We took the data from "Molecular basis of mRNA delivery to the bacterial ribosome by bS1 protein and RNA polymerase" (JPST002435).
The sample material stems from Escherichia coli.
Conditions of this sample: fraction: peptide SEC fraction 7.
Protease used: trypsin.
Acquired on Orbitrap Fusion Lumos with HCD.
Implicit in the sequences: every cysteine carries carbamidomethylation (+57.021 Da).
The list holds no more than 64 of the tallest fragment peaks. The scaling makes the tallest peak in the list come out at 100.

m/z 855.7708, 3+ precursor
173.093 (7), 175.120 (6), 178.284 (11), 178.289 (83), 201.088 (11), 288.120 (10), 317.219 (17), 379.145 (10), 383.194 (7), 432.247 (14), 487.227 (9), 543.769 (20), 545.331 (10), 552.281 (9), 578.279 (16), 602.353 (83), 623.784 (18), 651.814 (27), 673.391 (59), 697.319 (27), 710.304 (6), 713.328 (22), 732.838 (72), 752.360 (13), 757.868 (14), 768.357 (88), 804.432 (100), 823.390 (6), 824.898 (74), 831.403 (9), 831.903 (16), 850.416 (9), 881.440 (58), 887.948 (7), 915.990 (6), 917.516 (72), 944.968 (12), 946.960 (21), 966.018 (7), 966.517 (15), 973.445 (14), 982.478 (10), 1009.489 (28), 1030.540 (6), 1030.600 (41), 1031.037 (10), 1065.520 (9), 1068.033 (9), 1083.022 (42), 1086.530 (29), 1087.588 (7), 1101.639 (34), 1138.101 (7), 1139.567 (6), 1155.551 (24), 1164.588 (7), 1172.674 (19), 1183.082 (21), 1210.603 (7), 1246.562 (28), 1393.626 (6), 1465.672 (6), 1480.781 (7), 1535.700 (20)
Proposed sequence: FPDPAANPYLCFAALLMAGLDGIK, probability 70% or PFDPAANPYLCFAALLMAGLDGIK, probability 25%
The order of two neighbouring residues is in doubt.
Fragment assignments for the first candidate: 317.219: y3, 379.145: CFA internal, 432.247: y4, 545.331: y5, 602.353: y6, 673.391: y7, 713.328: b7, 804.432: y8, 917.516: y9, 973.445: b9, 1030.600: y10, 1086.530: b10, 1101.639: y11, 1172.674: y12, 1246.562: b11, 1393.626: b12, 1535.700: b14